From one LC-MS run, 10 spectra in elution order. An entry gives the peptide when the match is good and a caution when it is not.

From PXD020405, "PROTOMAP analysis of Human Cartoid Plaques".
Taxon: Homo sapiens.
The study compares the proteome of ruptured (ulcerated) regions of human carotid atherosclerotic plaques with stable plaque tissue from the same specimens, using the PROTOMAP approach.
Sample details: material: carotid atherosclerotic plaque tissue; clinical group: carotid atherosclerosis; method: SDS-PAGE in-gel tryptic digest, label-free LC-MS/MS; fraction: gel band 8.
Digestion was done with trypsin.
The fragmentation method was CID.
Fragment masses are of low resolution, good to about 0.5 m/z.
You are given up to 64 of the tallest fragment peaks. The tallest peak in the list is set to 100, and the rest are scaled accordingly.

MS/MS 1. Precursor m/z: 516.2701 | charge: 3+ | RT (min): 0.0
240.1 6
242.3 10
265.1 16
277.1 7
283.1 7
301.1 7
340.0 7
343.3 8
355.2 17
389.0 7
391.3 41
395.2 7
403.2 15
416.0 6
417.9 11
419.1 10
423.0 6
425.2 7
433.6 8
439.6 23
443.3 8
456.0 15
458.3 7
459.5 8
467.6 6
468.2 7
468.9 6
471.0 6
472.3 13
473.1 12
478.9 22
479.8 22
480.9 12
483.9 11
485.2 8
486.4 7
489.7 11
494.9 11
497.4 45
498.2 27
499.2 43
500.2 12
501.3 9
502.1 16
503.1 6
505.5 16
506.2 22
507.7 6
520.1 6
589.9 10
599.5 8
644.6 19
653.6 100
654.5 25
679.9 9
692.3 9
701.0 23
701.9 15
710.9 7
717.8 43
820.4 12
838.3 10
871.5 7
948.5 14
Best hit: LKEC[Carbamidomethyl]C[Carbamidomethyl]EKPLLEK (likely, 65%); alternatively none of these (long shot, 35%)
Identified fragments:
240.1 6 unknown
242.3 10 b(2)
265.1 16 unknown
277.1 7 unknown
283.1 7 unknown
301.1 7 unknown
340.0 7 unknown
343.3 8 a(3)
355.2 17 unknown
389.0 7 unknown
391.3 41 unknown
395.2 7 unknown
403.2 15 unknown
416.0 6 unknown
417.9 11 unknown
419.1 10 unknown
423.0 6 unknown
425.2 7 unknown
433.6 8 unknown
439.6 23 unknown
443.3 8 unknown
456.0 15 unknown
458.3 7 unknown
459.5 8 unknown
467.6 6 unknown
468.2 7 unknown
468.9 6 unknown
471.0 6 unknown
472.3 13 unknown
473.1 12 unknown
478.9 22 y(11)^3+
479.8 22 unknown
480.9 12 unknown
483.9 11 unknown
485.2 8 unknown
486.4 7 unknown
489.7 11 unknown
494.9 11 unknown
497.4 45 unknown
498.2 27 unknown
499.2 43 unknown
500.2 12 unknown
501.3 9 unknown
502.1 16 unknown
503.1 6 unknown
505.5 16 unknown
506.2 22 unknown
507.7 6 unknown
520.1 6 unknown
589.9 10 unknown
599.5 8 y(5)
644.6 19 unknown
653.6 100 y(10)^2+
654.5 25 unknown
679.9 9 unknown
692.3 9 unknown
701.0 23 b(11)^2+
701.9 15 unknown
710.9 7 unknown
717.8 43 y(11)^2+
820.4 12 b(6)
838.3 10 unknown
871.5 7 unknown
948.5 14 b(7)

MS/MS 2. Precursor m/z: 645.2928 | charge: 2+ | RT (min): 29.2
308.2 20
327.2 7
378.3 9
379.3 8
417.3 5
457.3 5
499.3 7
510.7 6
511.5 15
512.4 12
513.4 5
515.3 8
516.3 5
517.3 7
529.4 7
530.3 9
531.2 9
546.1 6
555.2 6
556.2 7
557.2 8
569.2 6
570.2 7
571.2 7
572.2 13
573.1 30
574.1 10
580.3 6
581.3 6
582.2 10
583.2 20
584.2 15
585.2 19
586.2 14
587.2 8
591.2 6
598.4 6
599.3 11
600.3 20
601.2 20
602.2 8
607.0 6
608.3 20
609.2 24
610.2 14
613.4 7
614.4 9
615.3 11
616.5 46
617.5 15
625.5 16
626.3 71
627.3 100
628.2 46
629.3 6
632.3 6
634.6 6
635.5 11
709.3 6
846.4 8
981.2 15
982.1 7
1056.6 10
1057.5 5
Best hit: GSSVIHC[Propionamide]DADSK (long shot, 35%); alternatively none of these (likely, 65%)
Identified fragments:
308.2 20 unknown
327.2 7 unknown
378.3 9 unknown
379.3 8 unknown
417.3 5 unknown
457.3 5 unknown
499.3 7 unknown
510.7 6 unknown
511.5 15 unknown
512.4 12 unknown
513.4 5 unknown
515.3 8 unknown
516.3 5 unknown
517.3 7 y(5)-18
529.4 7 unknown
530.3 9 unknown
531.2 9 unknown
546.1 6 unknown
555.2 6 unknown
556.2 7 unknown
557.2 8 unknown
569.2 6 unknown
570.2 7 unknown
571.2 7 unknown
572.2 13 unknown
573.1 30 y(10)^2+
574.1 10 unknown
580.3 6 unknown
581.3 6 b(6)
582.2 10 unknown
583.2 20 unknown
584.2 15 unknown
585.2 19 unknown
586.2 14 unknown
587.2 8 unknown
591.2 6 unknown
598.4 6 unknown
599.3 11 unknown
600.3 20 unknown
601.2 20 unknown
602.2 8 unknown
607.0 6 unknown
608.3 20 unknown
609.2 24 unknown
610.2 14 unknown
613.4 7 unknown
614.4 9 unknown
615.3 11 unknown
616.5 46 y(11)^2+
617.5 15 unknown
625.5 16 unknown
626.3 71 unknown
627.3 100 unknown
628.2 46 unknown
629.3 6 unknown
632.3 6 unknown
634.6 6 unknown
635.5 11 unknown
709.3 6 y(6)
846.4 8 y(7)
981.2 15 unknown
982.1 7 unknown
1056.6 10 b(10)
1057.5 5 b(10) isotope

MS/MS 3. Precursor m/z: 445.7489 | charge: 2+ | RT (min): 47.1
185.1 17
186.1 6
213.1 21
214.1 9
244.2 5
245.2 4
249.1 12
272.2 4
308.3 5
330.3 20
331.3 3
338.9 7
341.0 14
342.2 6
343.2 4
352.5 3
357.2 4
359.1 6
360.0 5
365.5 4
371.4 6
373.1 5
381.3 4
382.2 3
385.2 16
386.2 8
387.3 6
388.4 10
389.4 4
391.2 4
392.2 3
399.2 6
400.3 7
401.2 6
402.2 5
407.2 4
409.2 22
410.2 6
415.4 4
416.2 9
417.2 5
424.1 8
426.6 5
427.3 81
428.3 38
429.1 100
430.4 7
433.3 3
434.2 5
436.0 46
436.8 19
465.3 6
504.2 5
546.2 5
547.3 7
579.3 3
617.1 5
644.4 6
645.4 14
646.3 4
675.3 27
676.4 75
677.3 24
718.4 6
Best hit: IGTSTSPPK as its M+3 isotope (toss-up, 40%); alternatively LVEIDNGK as its M+3 isotope (long shot, 10%); alternatively none of these (toss-up, 50%)
Identified fragments, taking the likeliest candidate:
185.1 17 unknown
186.1 6 unknown
213.1 21 unknown
214.1 9 unknown
244.2 5 unknown
245.2 4 unknown
249.1 12 unknown
272.2 4 b(3)
308.3 5 unknown
330.3 20 unknown
331.3 3 unknown
338.9 7 unknown
341.0 14 unknown
342.2 6 unknown
343.2 4 unknown
352.5 3 unknown
357.2 4 unknown
359.1 6 unknown
360.0 5 unknown
365.5 4 unknown
371.4 6 unknown
373.1 5 unknown
381.3 4 unknown
382.2 3 unknown
385.2 16 unknown
386.2 8 unknown
387.3 6 unknown
388.4 10 unknown
389.4 4 unknown
391.2 4 unknown
392.2 3 unknown
399.2 6 unknown
400.3 7 unknown
401.2 6 unknown
402.2 5 unknown
407.2 4 unknown
409.2 22 unknown
410.2 6 unknown
415.4 4 unknown
416.2 9 unknown
417.2 5 unknown
424.1 8 unknown
426.6 5 unknown
427.3 81 unknown
428.3 38 y(4)
429.1 100 unknown
430.4 7 unknown
433.3 3 unknown
434.2 5 unknown
436.0 46 unknown
436.8 19 unknown
465.3 6 unknown
504.2 5 unknown
546.2 5 unknown
547.3 7 b(6)
579.3 3 unknown
617.1 5 unknown
644.4 6 b(7)
645.4 14 unknown
646.3 4 unknown
675.3 27 unknown
676.4 75 unknown
677.3 24 unknown
718.4 6 unknown

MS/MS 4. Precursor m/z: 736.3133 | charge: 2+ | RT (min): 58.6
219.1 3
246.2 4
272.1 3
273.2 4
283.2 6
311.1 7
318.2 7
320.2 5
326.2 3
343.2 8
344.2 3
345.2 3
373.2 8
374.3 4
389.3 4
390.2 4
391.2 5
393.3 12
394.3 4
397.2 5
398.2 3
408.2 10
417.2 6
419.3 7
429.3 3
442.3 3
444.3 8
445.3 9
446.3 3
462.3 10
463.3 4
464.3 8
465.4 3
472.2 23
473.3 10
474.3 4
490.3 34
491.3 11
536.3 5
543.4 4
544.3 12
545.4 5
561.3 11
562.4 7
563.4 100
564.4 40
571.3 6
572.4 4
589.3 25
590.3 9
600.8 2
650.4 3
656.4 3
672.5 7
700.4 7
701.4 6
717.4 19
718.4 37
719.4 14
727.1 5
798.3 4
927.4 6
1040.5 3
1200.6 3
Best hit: TAVC[Carbamidomethyl]IENSC[Carbamidomethyl]M[Oxidation]E[Methyl]K (long shot, 25%); alternatively none of these (likely, 75%)
Identified fragments:
219.1 3 unknown
246.2 4 unknown
272.1 3 unknown
273.2 4 y(2)-17
283.2 6 unknown
311.1 7 unknown
318.2 7 unknown
320.2 5 unknown
326.2 3 unknown
343.2 8 unknown
344.2 3 unknown
345.2 3 unknown
373.2 8 unknown
374.3 4 unknown
389.3 4 unknown
390.2 4 unknown
391.2 5 unknown
393.3 12 unknown
394.3 4 unknown
397.2 5 unknown
398.2 3 unknown
408.2 10 unknown
417.2 6 unknown
419.3 7 y(3)-18
429.3 3 unknown
442.3 3 unknown
444.3 8 unknown
445.3 9 unknown
446.3 3 unknown
462.3 10 unknown
463.3 4 unknown
464.3 8 y(7)^2+
465.4 3 unknown
472.2 23 unknown
473.3 10 unknown
474.3 4 unknown
490.3 34 unknown
491.3 11 unknown
536.3 5 unknown
543.4 4 unknown
544.3 12 unknown
545.4 5 unknown
561.3 11 unknown
562.4 7 unknown
563.4 100 unknown
564.4 40 unknown
571.3 6 unknown
572.4 4 unknown
589.3 25 unknown
590.3 9 unknown
600.8 2 y(9)^2+
650.4 3 y(10)^2+
656.4 3 b(6)-18
672.5 7 unknown
700.4 7 unknown
701.4 6 unknown
717.4 19 unknown
718.4 37 unknown
719.4 14 unknown
727.1 5 unknown
798.3 4 y(6)
927.4 6 y(7)
1040.5 3 y(8)
1200.6 3 y(9)

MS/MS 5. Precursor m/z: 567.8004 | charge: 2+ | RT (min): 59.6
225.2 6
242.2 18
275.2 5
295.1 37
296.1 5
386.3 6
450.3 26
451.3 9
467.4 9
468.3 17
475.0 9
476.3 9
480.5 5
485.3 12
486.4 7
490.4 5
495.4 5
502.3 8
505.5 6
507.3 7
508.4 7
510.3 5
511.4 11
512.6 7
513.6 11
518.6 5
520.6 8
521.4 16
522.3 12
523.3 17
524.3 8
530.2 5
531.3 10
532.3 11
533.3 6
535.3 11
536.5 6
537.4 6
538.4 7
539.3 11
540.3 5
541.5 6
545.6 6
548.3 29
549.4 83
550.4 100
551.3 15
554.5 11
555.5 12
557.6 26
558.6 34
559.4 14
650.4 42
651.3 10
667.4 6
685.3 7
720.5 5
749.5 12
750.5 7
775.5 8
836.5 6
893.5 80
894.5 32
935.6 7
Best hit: LQGSVTVTC[Propionamide]R (likely, 70%); alternatively none of these (long shot, 30%)
Identified fragments:
225.2 6 b(2)-17
242.2 18 b(2)
275.2 5 unknown
295.1 37 unknown
296.1 5 unknown
386.3 6 b(4)
450.3 26 y(3)
451.3 9 y(3) isotope
467.4 9 b(5)-18
468.3 17 b(5)-17
475.0 9 unknown
476.3 9 unknown
480.5 5 unknown
485.3 12 b(5)
486.4 7 unknown
490.4 5 unknown
495.4 5 unknown
502.3 8 unknown
505.5 6 unknown
507.3 7 unknown
508.4 7 unknown
510.3 5 unknown
511.4 11 y(9)^2+
512.6 7 unknown
513.6 11 unknown
518.6 5 unknown
520.6 8 unknown
521.4 16 unknown
522.3 12 unknown
523.3 17 unknown
524.3 8 unknown
530.2 5 unknown
531.3 10 y(4)-18
532.3 11 y(4)-17
533.3 6 unknown
535.3 11 unknown
536.5 6 unknown
537.4 6 unknown
538.4 7 unknown
539.3 11 unknown
540.3 5 unknown
541.5 6 unknown
545.6 6 unknown
548.3 29 unknown
549.4 83 y(4)
550.4 100 unknown
551.3 15 unknown
554.5 11 unknown
555.5 12 unknown
557.6 26 unknown
558.6 34 precursor-18^2+
559.4 14 unknown
650.4 42 y(5)
651.3 10 y(5) isotope
667.4 6 b(7)-18
685.3 7 b(7)
720.5 5 unknown
749.5 12 y(6)
750.5 7 y(6) isotope
775.5 8 unknown
836.5 6 y(7)
893.5 80 y(8)
894.5 32 y(8) isotope
935.6 7 unknown

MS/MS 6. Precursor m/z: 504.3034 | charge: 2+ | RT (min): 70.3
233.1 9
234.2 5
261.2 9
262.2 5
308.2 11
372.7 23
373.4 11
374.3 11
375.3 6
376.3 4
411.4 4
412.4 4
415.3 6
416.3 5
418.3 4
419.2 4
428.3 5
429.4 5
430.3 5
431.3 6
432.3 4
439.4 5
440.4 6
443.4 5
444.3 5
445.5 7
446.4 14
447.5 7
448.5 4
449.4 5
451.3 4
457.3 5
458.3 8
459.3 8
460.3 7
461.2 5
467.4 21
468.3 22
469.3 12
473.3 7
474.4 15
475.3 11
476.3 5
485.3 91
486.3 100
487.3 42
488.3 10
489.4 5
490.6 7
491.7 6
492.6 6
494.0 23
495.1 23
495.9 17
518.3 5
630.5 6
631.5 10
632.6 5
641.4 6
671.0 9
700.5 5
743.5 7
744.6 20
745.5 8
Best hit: M[Oxidation]LIKENIK as its M+3 isotope (toss-up, 45%); alternatively M[Oxidation]LLLTKNR as its M+3 isotope (long shot, 10%); alternatively none of these (toss-up, 45%)
Identified fragments, taking the likeliest candidate:
233.1 9 a(2)
234.2 5 unknown
261.2 9 b(2)
262.2 5 unknown
308.2 11 unknown
372.7 23 unknown
373.4 11 unknown
374.3 11 b(3) or y(3)
375.3 6 unknown
376.3 4 unknown
411.4 4 unknown
412.4 4 unknown
415.3 6 unknown
416.3 5 unknown
418.3 4 unknown
419.2 4 unknown
428.3 5 unknown
429.4 5 unknown
430.3 5 unknown
431.3 6 unknown
432.3 4 unknown
439.4 5 unknown
440.4 6 unknown
443.4 5 unknown
444.3 5 unknown
445.5 7 unknown
446.4 14 unknown
447.5 7 unknown
448.5 4 unknown
449.4 5 unknown
451.3 4 unknown
457.3 5 unknown
458.3 8 unknown
459.3 8 unknown
460.3 7 unknown
461.2 5 unknown
467.4 21 unknown
468.3 22 unknown
469.3 12 unknown
473.3 7 unknown
474.4 15 a(4)
475.3 11 unknown
476.3 5 unknown
485.3 91 b(4)-17 or y(4)-18
486.3 100 y(4)-17
487.3 42 y(4)-17 isotope
488.3 10 unknown
489.4 5 unknown
490.6 7 unknown
491.7 6 unknown
492.6 6 unknown
494.0 23 precursor-18^2+
495.1 23 unknown
495.9 17 unknown
518.3 5 unknown
630.5 6 unknown
631.5 10 y(5) or b(5)
632.6 5 unknown
641.4 6 unknown
671.0 9 unknown
700.5 5 unknown
743.5 7 unknown
744.6 20 y(6)
745.5 8 unknown

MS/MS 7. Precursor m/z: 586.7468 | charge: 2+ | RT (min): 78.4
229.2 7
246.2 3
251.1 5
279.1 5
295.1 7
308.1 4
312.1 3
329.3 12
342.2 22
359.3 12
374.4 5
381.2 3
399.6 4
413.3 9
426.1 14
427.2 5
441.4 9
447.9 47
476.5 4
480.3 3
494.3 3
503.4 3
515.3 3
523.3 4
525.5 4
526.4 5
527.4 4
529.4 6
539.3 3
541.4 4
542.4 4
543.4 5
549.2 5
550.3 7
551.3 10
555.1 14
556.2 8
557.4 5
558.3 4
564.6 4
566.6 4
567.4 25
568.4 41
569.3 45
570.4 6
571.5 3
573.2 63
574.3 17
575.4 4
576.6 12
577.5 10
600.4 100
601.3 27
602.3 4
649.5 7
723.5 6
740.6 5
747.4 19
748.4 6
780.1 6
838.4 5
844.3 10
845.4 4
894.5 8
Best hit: DYFM[Oxidation]PC[Propionamide]PGR (very likely, 90%)
Intensity explained: 48%
Order not shown by the fragments: D1-Y2, P7-R9
Identified fragments:
229.2 7 unknown
246.2 3 unknown
251.1 5 a(2)
279.1 5 b(2)
295.1 7 unknown
308.1 4 unknown
312.1 3 unknown
329.3 12 y(3)
342.2 22 unknown
359.3 12 unknown
374.4 5 unknown
381.2 3 unknown
399.6 4 unknown
413.3 9 unknown
426.1 14 b(3)
427.2 5 b(3) isotope
441.4 9 unknown
447.9 47 y(7)^2+
476.5 4 unknown
480.3 3 unknown
494.3 3 unknown
503.4 3 y(4)
515.3 3 unknown
523.3 4 unknown
525.5 4 unknown
526.4 5 unknown
527.4 4 unknown
529.4 6 unknown
539.3 3 unknown
541.4 4 unknown
542.4 4 unknown
543.4 5 unknown
549.2 5 unknown
550.3 7 unknown
551.3 10 unknown
555.1 14 unknown
556.2 8 unknown
557.4 5 unknown
558.3 4 unknown
564.6 4 unknown
566.6 4 unknown
567.4 25 unknown
568.4 41 unknown
569.3 45 unknown
570.4 6 unknown
571.5 3 unknown
573.2 63 b(4)
574.3 17 b(4) isotope
575.4 4 unknown
576.6 12 unknown
577.5 10 unknown
600.4 100 y(5)
601.3 27 y(5) isotope
602.3 4 unknown
649.5 7 unknown
723.5 6 unknown
740.6 5 unknown
747.4 19 y(6)
748.4 6 y(6) isotope
780.1 6 unknown
838.4 5 unknown
844.3 10 b(6)
845.4 4 b(6) isotope
894.5 8 y(7)

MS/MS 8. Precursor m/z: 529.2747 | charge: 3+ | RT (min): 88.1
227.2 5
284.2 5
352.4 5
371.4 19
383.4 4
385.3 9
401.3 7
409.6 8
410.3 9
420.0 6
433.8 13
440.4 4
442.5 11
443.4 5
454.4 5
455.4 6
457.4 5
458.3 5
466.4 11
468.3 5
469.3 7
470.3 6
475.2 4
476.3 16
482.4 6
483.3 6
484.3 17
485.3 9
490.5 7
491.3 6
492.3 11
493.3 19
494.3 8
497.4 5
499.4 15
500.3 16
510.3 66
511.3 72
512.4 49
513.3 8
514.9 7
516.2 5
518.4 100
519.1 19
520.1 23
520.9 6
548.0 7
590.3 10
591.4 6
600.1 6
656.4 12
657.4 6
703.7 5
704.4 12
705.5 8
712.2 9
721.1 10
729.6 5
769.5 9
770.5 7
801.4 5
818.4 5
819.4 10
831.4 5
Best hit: unknown

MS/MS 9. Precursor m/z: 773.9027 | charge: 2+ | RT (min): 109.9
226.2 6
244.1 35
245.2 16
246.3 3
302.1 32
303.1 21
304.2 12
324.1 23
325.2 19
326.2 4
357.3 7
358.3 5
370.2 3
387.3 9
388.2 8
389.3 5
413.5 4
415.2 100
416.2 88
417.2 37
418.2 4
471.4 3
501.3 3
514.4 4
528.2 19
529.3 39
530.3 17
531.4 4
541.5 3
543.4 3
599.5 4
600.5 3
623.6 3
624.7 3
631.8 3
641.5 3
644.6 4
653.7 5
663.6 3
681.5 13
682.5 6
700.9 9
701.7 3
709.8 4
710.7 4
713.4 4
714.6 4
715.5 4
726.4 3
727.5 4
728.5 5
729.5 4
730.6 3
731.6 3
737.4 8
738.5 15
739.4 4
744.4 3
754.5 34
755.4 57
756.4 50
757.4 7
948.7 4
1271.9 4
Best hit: LKEC[Carbamidomethyl]C[Carbamidomethyl]EKPLLEK (toss-up, 60%); alternatively none of these (toss-up, 40%)
Identified fragments:
226.2 6 unknown
244.1 35 unknown
245.2 16 unknown
246.3 3 unknown
302.1 32 unknown
303.1 21 unknown
304.2 12 unknown
324.1 23 unknown
325.2 19 unknown
326.2 4 unknown
357.3 7 unknown
358.3 5 unknown
370.2 3 unknown
387.3 9 unknown
388.2 8 unknown
389.3 5 unknown
413.5 4 unknown
415.2 100 unknown
416.2 88 unknown
417.2 37 unknown
418.2 4 unknown
471.4 3 unknown
501.3 3 unknown
514.4 4 unknown
528.2 19 unknown
529.3 39 unknown
530.3 17 unknown
531.4 4 unknown
541.5 3 unknown
543.4 3 unknown
599.5 4 y(5)
600.5 3 unknown
623.6 3 unknown
624.7 3 unknown
631.8 3 unknown
641.5 3 unknown
644.6 4 unknown
653.7 5 unknown
663.6 3 unknown
681.5 13 unknown
682.5 6 unknown
700.9 9 b(11)^2+
701.7 3 unknown
709.8 4 unknown
710.7 4 unknown
713.4 4 unknown
714.6 4 unknown
715.5 4 unknown
726.4 3 unknown
727.5 4 y(6)
728.5 5 unknown
729.5 4 unknown
730.6 3 unknown
731.6 3 unknown
737.4 8 unknown
738.5 15 unknown
739.4 4 unknown
744.4 3 unknown
754.5 34 unknown
755.4 57 unknown
756.4 50 unknown
757.4 7 unknown
948.7 4 unknown
1271.9 4 unknown

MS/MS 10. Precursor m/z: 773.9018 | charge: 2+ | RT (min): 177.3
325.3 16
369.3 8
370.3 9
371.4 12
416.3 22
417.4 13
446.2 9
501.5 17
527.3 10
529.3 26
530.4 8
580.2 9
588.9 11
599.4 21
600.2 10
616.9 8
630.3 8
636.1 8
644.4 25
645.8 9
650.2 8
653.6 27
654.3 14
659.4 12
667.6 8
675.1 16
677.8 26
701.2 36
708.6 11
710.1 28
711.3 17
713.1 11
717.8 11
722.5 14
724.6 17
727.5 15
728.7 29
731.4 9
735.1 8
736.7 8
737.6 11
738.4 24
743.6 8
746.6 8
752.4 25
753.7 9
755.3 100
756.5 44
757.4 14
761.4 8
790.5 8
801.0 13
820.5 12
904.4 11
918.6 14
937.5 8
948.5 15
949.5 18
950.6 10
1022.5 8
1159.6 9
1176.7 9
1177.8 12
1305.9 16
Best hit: LKEC[Carbamidomethyl]C[Carbamidomethyl]EKPLLEK (very likely, 85%); alternatively LKEC[Propionamide]C[Carbamidomethyl]DKPLLEK (long shot, 5%)
Intensity explained: 17%
Order not shown by the fragments: L1-K2, C4-E6, P8-E11
Identified fragments, taking the likeliest candidate:
325.3 16 unknown
369.3 8 unknown
370.3 9 unknown
371.4 12 b(3)
416.3 22 unknown
417.4 13 unknown
446.2 9 unknown
501.5 17 unknown
527.3 10 unknown
529.3 26 unknown
530.4 8 unknown
580.2 9 unknown
588.9 11 y(9)^2+
599.4 21 y(5)
600.2 10 y(5) isotope
616.9 8 unknown
630.3 8 unknown
636.1 8 unknown
644.4 25 unknown
645.8 9 unknown
650.2 8 unknown
653.6 27 y(10)^2+
654.3 14 unknown
659.4 12 unknown
667.6 8 unknown
675.1 16 unknown
677.8 26 unknown
701.2 36 b(11)^2+
708.6 11 unknown
710.1 28 unknown
711.3 17 unknown
713.1 11 unknown
717.8 11 unknown
722.5 14 unknown
724.6 17 unknown
727.5 15 y(6)
728.7 29 unknown
731.4 9 unknown
735.1 8 unknown
736.7 8 unknown
737.6 11 unknown
738.4 24 unknown
743.6 8 unknown
746.6 8 unknown
752.4 25 unknown
753.7 9 unknown
755.3 100 unknown
756.5 44 unknown
757.4 14 unknown
761.4 8 unknown
790.5 8 unknown
801.0 13 unknown
820.5 12 b(6)
904.4 11 unknown
918.6 14 unknown
937.5 8 unknown
948.5 15 b(7)
949.5 18 unknown
950.6 10 unknown
1022.5 8 unknown
1159.6 9 unknown
1176.7 9 y(9)
1177.8 12 unknown
1305.9 16 unknown